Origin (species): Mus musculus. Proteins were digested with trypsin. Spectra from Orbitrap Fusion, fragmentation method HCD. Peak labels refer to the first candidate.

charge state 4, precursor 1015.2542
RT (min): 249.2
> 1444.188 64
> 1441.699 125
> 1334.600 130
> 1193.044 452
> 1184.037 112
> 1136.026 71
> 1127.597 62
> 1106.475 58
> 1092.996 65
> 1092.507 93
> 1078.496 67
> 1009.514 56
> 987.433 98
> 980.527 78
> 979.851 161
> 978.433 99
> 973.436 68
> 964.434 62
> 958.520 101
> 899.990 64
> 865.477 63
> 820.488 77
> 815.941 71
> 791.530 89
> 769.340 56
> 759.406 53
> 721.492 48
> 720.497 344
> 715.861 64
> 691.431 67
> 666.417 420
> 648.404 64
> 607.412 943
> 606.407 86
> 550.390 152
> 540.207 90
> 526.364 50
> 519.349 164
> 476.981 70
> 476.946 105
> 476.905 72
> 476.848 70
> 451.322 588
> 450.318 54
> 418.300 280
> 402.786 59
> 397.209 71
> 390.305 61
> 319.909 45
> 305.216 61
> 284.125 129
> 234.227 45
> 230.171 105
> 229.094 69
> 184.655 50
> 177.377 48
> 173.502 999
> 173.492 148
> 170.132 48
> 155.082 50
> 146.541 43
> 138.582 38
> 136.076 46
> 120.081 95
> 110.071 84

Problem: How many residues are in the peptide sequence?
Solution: Number of residues: 31.

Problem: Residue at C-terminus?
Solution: Lysine (K)

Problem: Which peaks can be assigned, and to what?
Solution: {"451.322": "y1 +K[+304.2071]", "550.390": "y2 +V", "607.412": "y3 +G", "720.497": "y4 +I", "791.530": "y5 +A", "418.300": "b1 +[+304.2071]-I", "519.349": "b2 +T", "666.417": "b3 +F", "820.488": "b5 +PG", "980.527": "b6 +C[+57.0215]", "1127.597": "b7 +F", "987.433": "b14++", "1092.507": "b16++ +PL", "1136.026": "b17++ +S", "1193.044": "b18++ +N", "1334.600": "b21++ +PGE", "648.404": "b3-H2O", "978.433": "b14-H2O++", "1184.037": "b18-H2O++", "390.305": "a1", "155.082": "internal-PG", "229.094": "internal-NN", "284.125": "internal-PGE", "397.209": "internal-PGEL", "110.071": "immonium H", "120.081": "immonium F", "305.216": "cleaved tag"}

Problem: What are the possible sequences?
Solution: [+304.2071]-ITFPGC[+57.0215]FTNSC[+57.0215]C[+57.0215]SHPLSNPGELEENNAIGVK[+304.2071]
Certainty: secure

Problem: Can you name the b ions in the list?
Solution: b1, b2, b3, b5, b6, b7, b14, b16, b17, b18 and b21.